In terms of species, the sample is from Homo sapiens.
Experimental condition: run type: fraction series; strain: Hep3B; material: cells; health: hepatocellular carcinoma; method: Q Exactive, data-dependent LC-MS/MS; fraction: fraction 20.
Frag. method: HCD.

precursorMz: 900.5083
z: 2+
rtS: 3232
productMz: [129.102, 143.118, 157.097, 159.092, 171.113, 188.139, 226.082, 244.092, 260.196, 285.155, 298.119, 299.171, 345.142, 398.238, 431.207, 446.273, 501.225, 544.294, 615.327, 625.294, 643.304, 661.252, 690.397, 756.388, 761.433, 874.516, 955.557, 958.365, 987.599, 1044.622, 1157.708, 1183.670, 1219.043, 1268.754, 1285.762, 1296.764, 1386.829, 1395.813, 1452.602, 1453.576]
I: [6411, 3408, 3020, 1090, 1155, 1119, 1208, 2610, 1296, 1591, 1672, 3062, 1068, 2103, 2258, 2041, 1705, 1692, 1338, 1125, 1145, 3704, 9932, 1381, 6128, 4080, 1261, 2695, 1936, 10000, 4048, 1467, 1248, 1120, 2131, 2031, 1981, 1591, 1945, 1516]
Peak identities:
260.196  y2 +LK
446.273  y3 +W
690.397  y5 +PF
761.433  y6 +A
874.516  y7 +I
987.599  y8 +I
1044.622  y9 +G
1157.708  y10 +L
1285.762  y11 +Q
171.113  b2 +GL
285.155  b3 +N
643.304  b6 +ETQ
756.388  b7 +L
129.102  y1-H2O
625.294  b6-H2O
143.118  a2
226.082  internal NE-H2O
244.092  internal NE
299.171  internal QLG
345.142  internal NET
431.207  internal PFW
544.294  internal PFWL
159.092  imm(W)
Proposed peptide: GLNETQLGIIAPFWLK, very strong, 99%
Modified residues: none
Molecular formula: C86H134N20O22
Monoisotopic mass: 1798.9982 Da
Mass error: +2.2 ppm
Intensity explained: 69%
Organism: Homo sapiens
Stretches of unproven order: G1-L2, E4-T5, P12-F13, L15-K16